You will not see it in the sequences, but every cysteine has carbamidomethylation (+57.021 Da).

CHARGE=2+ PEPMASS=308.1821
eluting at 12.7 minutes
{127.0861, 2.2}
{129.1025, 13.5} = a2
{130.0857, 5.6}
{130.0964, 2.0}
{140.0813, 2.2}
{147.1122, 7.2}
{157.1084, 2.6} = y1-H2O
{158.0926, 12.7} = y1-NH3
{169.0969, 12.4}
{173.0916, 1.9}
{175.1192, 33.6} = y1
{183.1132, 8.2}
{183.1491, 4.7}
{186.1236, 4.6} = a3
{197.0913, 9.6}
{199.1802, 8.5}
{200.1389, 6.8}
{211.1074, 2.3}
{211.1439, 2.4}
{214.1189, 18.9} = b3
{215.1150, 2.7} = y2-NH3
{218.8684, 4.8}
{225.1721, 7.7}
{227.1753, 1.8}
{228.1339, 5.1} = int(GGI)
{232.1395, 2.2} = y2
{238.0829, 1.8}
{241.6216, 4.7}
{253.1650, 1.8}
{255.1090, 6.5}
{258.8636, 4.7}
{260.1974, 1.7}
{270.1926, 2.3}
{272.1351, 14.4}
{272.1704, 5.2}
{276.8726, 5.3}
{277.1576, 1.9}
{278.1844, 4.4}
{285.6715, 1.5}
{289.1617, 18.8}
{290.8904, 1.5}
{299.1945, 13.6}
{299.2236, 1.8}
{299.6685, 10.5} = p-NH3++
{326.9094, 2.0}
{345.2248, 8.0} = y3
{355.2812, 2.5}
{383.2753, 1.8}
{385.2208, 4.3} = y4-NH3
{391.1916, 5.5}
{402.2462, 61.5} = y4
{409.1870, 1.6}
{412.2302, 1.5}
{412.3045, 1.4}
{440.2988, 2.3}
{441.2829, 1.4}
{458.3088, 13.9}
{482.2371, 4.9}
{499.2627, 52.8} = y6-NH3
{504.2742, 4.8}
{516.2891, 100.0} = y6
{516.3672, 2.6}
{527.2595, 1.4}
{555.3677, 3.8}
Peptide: VGGGIGR, probability 35%; else VGGGLGR, probability 35%

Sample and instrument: The digest was prepared with trypsin. Recorded with HCD fragmentation (instrument: Q Exactive Plus).